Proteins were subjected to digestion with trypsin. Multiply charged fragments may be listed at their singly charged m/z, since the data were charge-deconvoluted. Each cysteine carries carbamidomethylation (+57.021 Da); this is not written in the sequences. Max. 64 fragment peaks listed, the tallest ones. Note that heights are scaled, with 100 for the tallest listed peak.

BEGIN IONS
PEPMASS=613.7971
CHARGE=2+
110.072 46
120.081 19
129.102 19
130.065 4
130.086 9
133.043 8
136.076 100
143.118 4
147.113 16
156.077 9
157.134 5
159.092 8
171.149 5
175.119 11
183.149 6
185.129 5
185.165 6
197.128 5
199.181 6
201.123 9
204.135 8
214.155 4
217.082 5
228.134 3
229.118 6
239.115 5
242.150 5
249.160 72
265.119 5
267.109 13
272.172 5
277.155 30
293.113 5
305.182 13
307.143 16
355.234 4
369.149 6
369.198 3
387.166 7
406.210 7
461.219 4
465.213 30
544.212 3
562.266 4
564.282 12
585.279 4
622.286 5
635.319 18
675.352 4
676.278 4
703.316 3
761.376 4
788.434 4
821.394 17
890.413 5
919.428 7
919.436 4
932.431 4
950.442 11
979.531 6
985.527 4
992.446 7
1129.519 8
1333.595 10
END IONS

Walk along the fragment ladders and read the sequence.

The precursor's neutral mass is 1225.580 Da, given m/z 613.7971 and charge 2+.

Series: y; read from: C-terminus; start: water plus a proton (19.018):
y1 147.113: +128.095 = K
y2 204.135: +57.022 = G
y3 305.182: +101.047 = T
y4 465.213: +160.031 = C(+57.02)
y5 564.282: +99.069 = V
y6 635.319: +71.037 = A
y7 821.394: +186.075 = W
y8 950.442: +129.048 = E
Spacing between the final y ion and MH+: 276.14 = tentatively L/I + Y, order unknown

That gives [gap 276.14]EWAVCTGK; these steps do not settle the rest.

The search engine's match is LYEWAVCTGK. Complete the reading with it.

LY weighs 276.147, for the gap of 276.14.
The peptide's calculated mass is 1225.580 Da.

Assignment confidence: 0.99
Annotation: 129.102 = y1-H2O+; 130.086 = y1-NH3+; 133.043 = immonium C(cam); 136.076 = immonium Y; 147.113 = y1+; 159.092 = immonium W; 204.135 = y2+; 249.160 = a2+; 265.119 = int YE-CO; 277.155 = b2+; 293.113 = int YE; 305.182 = y3+; 387.166 = int EWA; 465.213 = y4+; 564.282 = y5+; 635.319 = y6+; 821.394 = y7+; 932.431 = y8-H2O+; 950.442 = y8+